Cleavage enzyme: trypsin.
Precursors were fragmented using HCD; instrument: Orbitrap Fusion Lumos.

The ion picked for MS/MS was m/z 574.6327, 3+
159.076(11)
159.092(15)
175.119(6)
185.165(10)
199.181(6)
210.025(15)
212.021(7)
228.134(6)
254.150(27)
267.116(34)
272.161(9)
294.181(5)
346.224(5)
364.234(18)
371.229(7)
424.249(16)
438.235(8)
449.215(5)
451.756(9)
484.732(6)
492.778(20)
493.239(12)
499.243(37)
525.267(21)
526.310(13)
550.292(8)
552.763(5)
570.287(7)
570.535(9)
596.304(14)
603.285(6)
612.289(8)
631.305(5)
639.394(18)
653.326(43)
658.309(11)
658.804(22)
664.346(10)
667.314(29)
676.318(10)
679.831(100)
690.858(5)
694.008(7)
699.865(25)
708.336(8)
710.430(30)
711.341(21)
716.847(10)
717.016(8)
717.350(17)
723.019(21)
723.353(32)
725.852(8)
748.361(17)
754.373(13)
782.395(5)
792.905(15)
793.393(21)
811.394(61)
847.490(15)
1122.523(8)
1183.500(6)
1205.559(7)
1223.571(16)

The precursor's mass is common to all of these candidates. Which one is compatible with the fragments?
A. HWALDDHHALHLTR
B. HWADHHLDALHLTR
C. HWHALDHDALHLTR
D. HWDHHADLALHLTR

Answer: A
Ion matches (b and y): 12 for A, 9 for B, 8 for C and 7 for D.

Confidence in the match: 90%
Marked peaks: y1 +R 175.119, y4 +HLT 526.310, y5 +L 639.394, y6 +A 710.430, y7 +H 847.490, y7^2+ 424.249, y8^2+ +H 492.778, y9^2+ +D 550.292, y11^2+ +LD 664.346, y12^2+ +A 699.865, y13^2+ +W 792.905, b11^2+ 667.314, y12-H2O^2+ 690.858, b11-H2O^2+ 658.309, LHL internal 364.234, imm(W) 159.092